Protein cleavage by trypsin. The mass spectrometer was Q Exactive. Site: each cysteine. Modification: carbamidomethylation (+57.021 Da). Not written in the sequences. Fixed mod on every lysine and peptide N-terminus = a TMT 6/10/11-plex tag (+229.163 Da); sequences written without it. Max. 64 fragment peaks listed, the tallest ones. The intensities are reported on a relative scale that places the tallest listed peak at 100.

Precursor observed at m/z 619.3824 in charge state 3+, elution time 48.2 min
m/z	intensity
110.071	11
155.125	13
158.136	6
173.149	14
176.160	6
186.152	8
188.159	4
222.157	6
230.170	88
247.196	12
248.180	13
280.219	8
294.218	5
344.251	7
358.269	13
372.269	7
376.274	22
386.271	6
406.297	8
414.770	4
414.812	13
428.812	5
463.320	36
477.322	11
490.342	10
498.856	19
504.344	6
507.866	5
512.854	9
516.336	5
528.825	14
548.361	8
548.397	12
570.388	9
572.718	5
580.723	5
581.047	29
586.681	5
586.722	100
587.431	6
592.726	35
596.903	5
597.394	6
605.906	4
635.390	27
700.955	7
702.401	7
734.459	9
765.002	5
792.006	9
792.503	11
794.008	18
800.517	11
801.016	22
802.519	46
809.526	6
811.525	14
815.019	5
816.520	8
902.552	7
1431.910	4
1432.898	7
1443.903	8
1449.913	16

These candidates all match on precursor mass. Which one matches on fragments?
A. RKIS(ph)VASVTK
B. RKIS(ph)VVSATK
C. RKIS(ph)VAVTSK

Result: B, RKIS(ph)VVSATK.

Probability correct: 99%
Fragment matches: 230.170 = whole tag, 372.269 = b2^2+, 376.274 = y1, 386.271 = b1, 428.812 = b3^2+, 463.320 = b4-98^2+, 477.322 = y2, 512.854 = b5-98^2+, 548.361 = y3, 586.722 = precursor-98^3+, 605.906 = b7-98^2+, 635.390 = y4, 734.459 = y5, 902.552 = y7-98